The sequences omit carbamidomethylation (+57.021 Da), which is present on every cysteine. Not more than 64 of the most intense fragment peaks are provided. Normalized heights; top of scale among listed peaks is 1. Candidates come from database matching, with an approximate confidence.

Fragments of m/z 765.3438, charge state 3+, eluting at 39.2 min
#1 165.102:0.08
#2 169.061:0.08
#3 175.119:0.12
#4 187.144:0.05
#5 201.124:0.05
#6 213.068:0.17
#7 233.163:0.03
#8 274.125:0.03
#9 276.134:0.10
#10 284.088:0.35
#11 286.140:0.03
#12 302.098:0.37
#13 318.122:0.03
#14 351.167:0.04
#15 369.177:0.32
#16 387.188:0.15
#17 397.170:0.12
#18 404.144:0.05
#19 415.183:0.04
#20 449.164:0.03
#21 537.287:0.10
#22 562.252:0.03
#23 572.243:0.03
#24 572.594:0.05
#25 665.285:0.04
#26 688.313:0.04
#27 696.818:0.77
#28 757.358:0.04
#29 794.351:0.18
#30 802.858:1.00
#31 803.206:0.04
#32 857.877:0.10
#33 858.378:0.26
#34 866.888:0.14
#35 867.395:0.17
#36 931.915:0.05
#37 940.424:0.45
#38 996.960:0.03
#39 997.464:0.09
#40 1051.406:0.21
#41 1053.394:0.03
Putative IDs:
* EGDIFQPDGKRPCEACVCR	probable
Formula: C93H148N30O32S3 | Calculated mass: 2293.0038 Da | Share of listed intensity explained: 80% | Measured neutral mass: 2293.010 Da | Order not fixed by the main ion series: E1-D3, P7-D8, G9-R11, P12-E14, A15-C18
What each peak is: 169.061: b2-H2O+; 175.119: y1+; 276.134: internal FQ; 284.088: b3-H2O+; 286.140: internal GDI; 302.098: b3+; 318.122: y2-NH3+; 387.188: a4+; 397.170: b4-H2O+; 415.183: b4+; 562.252: b5+; 665.285: y5+; 688.313: y11-NH3++; 696.818: y11++; 794.351: y13-NH3++; 802.858: y13++; 857.877: y14-H2O++; 858.378: y14-NH3++; 866.888: y14++; 867.395: y14++ iso1; 931.915: y15-NH3++; 940.424: y15++; 996.960: y16++; 1051.406: y8+

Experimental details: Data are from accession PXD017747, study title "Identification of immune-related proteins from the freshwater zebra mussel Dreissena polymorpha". Origin (species): Dreissena polymorpha. Hemolymph centrifuged into hemocytes (Tri-reagent extraction) and plasma (acetone precipitation); short SDS-PAGE migration, single band, trypsin digestion; nanoLC C18 90 min gradient, Q Exactive HF data-dependent Top20, spectral counting. The digesting enzyme was trypsin. Mass spectrometer used: Q Exactive HF.